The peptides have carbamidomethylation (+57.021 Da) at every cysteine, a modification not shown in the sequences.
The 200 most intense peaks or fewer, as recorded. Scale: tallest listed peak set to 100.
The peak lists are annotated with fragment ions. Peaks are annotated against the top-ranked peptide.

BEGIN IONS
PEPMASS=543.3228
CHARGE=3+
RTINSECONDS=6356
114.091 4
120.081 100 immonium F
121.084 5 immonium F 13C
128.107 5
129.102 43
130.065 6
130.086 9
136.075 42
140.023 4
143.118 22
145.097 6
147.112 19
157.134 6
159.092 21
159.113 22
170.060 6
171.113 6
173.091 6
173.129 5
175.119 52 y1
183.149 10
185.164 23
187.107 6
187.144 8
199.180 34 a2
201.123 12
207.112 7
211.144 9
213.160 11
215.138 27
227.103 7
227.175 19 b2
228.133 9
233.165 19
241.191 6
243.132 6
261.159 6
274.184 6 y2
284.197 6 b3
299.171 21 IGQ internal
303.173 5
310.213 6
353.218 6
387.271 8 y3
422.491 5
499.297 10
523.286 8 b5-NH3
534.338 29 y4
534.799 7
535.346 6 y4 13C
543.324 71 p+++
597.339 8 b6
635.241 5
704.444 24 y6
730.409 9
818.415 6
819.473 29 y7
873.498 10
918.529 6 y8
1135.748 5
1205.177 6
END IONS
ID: LIGQQGLVDGLFLVR (prob. 99%)
Modified residues: none; Molecular formula: C75H126N20O20; Bonds covered: 10 of 14; Source protein: Growth factor receptor-bound protein 7 (GRB7, Q14451); Protein positions: 444-458; Observed mass: 1626.947 Da; Order taken from the database: Q4-G6, G10-L11

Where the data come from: Taxon: Homo sapiens. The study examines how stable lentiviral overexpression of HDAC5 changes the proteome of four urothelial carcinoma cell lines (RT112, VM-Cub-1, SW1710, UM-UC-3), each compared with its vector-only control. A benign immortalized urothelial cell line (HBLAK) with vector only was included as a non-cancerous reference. Recorded for this sample: strain: RT-112; material: cultured cells; genotype: empty vector control; health: urothelial carcinoma; medium: DMEM GlutaMAX with 10% fetal calf serum. The proteins had been digested by trypsin. Measured on Q Exactive (HCD).